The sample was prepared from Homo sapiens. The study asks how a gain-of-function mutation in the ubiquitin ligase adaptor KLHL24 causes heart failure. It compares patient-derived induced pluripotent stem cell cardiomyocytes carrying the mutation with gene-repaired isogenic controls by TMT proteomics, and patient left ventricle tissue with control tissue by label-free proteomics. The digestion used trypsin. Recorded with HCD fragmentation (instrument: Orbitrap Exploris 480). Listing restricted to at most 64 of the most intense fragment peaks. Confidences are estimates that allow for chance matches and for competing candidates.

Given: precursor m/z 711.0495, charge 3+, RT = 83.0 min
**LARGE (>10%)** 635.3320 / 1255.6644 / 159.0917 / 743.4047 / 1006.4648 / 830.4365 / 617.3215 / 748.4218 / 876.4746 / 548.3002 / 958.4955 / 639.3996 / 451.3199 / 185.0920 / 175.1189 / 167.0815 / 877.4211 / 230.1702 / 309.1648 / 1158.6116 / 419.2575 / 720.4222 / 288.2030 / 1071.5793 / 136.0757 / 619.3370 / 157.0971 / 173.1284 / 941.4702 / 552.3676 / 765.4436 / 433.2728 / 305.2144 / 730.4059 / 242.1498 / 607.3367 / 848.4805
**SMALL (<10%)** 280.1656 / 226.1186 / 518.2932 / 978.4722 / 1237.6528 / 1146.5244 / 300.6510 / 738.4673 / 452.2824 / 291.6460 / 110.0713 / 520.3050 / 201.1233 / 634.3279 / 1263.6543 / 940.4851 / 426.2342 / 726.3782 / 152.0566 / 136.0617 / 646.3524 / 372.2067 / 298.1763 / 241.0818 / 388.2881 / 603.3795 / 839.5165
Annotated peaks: 175.1189 y1 | 288.2030 y2 | 518.2932 y4 | 646.3524 y5 | 743.4047 y6 | 372.2067 y6 2+ | 830.4365 y7 | 958.4955 y8 | 1071.5793 y9 | 1158.6116 y10 | 1255.6644 y11 | 419.2575 b1 | 548.3002 b2 | 635.3320 b3 | 748.4218 b4 | 876.4746 b5 | 726.3782 y6-NH3 | 940.4851 y8-H2O | 941.4702 y8-NH3 | 1237.6528 y11-H2O | 617.3215 b3-H2O | 730.4059 b4-H2O | 520.3050 a2 | 607.3367 a3 | 720.4222 a4 | 848.4805 a5 | 157.0971 internal-PS-CO | 167.0815 internal-PS-H2O | 173.1284 internal-SL-CO | 185.0920 internal-PS | 201.1233 internal-SL | 226.1186 internal-QP | 242.1498 internal-LQ | 280.1656 internal-PSL-H2O | 298.1763 internal-PSL | 426.2342 internal-SLQP | 305.2144 whole tag
Ranked matches:
1. (tmtpro)-NESLQPSLQSPQTELR, 99%
PTMs: a TMTpro tag on the N-terminus
Formula: C84[13C]7H152N24[15N]2O32
Theoretical neutral mass: 2130.1242 Da
Matched intensity: 68%
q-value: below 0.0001
From protein: Kelch-like protein 22 (KLHL22, Q53GT1)
Protein positions: 279-294
Taxon: Homo sapiens
Order not shown by the fragments: T13-E14
Further peaks fit a co-eluting peptide: (tmtpro)-QGEEEEWTTVSTK(tmtpro) (3+, m/z 711.37): 451.3199 y1 | 552.3676 y2 | 619.3370 b3 | 639.3996 y3 | 738.4673 y4 | 839.5165 y5 | 877.4211 b5 | 1006.4648 b6